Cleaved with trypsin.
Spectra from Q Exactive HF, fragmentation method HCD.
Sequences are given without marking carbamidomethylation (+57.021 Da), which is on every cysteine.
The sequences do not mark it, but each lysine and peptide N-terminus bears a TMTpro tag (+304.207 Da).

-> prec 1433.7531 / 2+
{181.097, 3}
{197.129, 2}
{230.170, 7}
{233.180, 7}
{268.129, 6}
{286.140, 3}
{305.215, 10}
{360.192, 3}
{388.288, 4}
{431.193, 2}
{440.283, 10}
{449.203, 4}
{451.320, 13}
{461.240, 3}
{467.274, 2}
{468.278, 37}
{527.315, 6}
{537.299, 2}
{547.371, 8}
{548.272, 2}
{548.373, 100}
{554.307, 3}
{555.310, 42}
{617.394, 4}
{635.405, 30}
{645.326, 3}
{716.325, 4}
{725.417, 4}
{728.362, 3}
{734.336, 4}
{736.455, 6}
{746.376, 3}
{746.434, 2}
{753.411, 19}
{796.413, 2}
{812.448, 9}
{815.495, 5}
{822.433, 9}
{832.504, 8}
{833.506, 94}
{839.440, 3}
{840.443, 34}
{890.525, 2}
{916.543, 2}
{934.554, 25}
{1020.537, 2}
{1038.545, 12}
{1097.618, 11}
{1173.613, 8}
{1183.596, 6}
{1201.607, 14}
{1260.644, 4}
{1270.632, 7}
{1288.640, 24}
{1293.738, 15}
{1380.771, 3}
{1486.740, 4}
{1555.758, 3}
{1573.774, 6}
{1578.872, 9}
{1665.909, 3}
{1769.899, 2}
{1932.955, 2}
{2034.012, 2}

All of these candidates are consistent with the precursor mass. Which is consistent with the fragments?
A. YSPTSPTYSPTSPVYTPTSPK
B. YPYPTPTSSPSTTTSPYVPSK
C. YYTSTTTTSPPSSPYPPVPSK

Selected: A, YSPTSPTYSPTSPVYTPTSPK. Totals of matched b and y ions: 23 for A, 3 for B and 3 for C.

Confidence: 0.99
Peaks accounted for: 451.32 y1+, 548.37 y2+, 635.41 y3+, 736.46 y4+, 833.51 y5+, 934.55 y6+, 1097.62 y7+, 1293.74 y9+, 1380.77 y10+, 1578.87 y12+, 1665.91 y13+, 468.28 b1+, 555.31 b2+, 753.41 b4+, 840.44 b5+, 1038.55 b7+, 1201.61 b8+, 1288.64 b9+, 1486.74 b11+, 1573.77 b12+, 1769.90 b14+, 1932.96 b15+, 2034.01 b16+, 617.39 y3-H2O+, 815.50 y5-H2O+, 916.54 y6-H2O+, 537.30 b2-H2O+, 822.43 b5-H2O+, 1020.54 b7-H2O+, 1183.60 b8-H2O+, 1270.63 b9-H2O+, 1555.76 b12-H2O+, 440.28 a1+, 527.32 a2+, 725.42 a4+, 812.45 a5+, 1173.61 a8+, 1260.64 a9+, 197.13 int. PV, 268.13 int. SPT-H2O, 286.14 int. SPT, 360.19 int. PVY, 449.20 int. SPTY, 461.24 int. PVYT, 645.33 int. PTSPVY, 305.22 tag ion